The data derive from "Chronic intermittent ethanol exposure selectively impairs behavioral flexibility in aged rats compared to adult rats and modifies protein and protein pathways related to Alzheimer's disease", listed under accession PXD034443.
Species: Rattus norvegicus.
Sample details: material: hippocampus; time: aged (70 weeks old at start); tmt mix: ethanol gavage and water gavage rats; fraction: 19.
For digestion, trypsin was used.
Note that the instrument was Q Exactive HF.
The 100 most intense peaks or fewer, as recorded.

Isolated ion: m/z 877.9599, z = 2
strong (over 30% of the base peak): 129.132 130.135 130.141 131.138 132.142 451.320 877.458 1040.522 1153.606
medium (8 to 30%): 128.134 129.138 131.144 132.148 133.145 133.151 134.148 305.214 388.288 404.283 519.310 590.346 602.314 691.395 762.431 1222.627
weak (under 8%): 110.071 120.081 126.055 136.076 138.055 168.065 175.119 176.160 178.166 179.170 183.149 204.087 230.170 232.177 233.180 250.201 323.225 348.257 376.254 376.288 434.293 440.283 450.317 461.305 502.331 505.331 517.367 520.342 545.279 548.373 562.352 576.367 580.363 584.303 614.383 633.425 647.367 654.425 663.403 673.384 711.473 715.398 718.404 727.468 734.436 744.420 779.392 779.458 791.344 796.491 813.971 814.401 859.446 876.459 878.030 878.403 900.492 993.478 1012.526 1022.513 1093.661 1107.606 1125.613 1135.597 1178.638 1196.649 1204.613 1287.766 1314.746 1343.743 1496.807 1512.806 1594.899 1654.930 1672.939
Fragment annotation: 451.320: y1, 602.314: y2, 715.398: y3, 404.283: b1, 519.310: b2, 590.346: b3, 691.395: b4, 762.431: b5, 1040.522: b7, 1153.606: b8, 434.293: y1-17, 584.303: y2-18, 673.384: b4-18, 744.420: b5-18, 859.446: b6-18, 1022.513: b7-18, 1135.597: b8-18, 376.288: a1, 562.352: a3, 663.403: a4, 734.436: a5, 1012.526: a7, 1125.613: a8, 136.076: imm. Y, 305.214: cleaved tag, 128.134: reporter ion, 129.132: reporter ion, 129.138: reporter ion, 130.135: reporter ion, 130.141: reporter ion, 131.138: reporter ion, 131.144: reporter ion, 132.142: reporter ion, 132.148: reporter ion, 133.145: reporter ion, 133.151: reporter ion, 134.148: reporter ion
First choice: [TMTpro]-VDATADYIC[Trioxidation]K[TMTpro] (90%)
Modified residues: a TMTpro tag on the N-terminus, trioxidation on C9 and a TMTpro tag on K10; Formula: C63[13C]14H125N13[15N]4O26S; Calculated mass: 1753.9053 Da; Bond coverage: 8 of 9; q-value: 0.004; Protein match: ATP-citrate synthase (Acly, P16638); Position in protein: 221-230; Organism: Rattus norvegicus; Observed mass: 1753.905 Da